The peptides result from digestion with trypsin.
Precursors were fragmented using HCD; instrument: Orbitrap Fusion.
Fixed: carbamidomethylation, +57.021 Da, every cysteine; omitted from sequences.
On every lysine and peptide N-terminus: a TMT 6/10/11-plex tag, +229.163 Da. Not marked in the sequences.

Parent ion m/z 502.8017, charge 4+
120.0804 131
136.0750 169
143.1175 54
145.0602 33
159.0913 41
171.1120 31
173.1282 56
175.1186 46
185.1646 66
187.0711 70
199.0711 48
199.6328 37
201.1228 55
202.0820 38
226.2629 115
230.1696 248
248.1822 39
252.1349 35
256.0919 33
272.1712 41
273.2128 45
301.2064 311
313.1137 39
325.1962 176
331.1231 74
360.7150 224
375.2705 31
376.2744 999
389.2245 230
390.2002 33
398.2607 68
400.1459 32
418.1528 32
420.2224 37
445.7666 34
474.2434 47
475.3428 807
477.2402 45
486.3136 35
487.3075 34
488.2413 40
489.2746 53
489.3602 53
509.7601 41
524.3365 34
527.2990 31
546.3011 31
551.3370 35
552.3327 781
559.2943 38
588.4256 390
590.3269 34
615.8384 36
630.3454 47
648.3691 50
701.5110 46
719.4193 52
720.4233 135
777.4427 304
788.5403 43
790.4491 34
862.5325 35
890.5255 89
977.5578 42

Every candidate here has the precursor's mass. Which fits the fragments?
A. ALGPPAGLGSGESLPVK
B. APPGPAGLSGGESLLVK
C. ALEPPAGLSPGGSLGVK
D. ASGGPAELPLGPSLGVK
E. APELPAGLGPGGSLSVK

Chosen: B (APPGPAGLSGGESLLVK). The b and y ions that match come to 3 for A, 12 for B, 3 for C, 3 for D and 5 for E.

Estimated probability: 99%
Ion assignments: 376.2744 -> y1, 475.3428 -> y2, 552.3327 -> b4, 588.4256 -> y3, 301.2064 -> b1, 777.4427 -> b7, 230.1696 -> cleaved tag, 720.4233 -> b6, 890.5255 -> b8, 331.1231 -> int. SGGE, 187.0711 -> int. GE, 398.2607 -> b2, 173.1282 -> int. LS-28, 201.1228 -> int. LS, 143.1175 -> int. GL-28, 701.5110 -> y4, 273.2128 -> a1, 477.2402 -> int. PPGPAG, 788.5403 -> y5, 977.5578 -> b9, 202.0820 -> int. SGG, 420.2224 -> int. PPGPA, 252.1349 -> int. PPG, 862.5325 -> a8, 524.3365 -> a4, 145.0602 -> int. SG, 171.1120 -> int. GL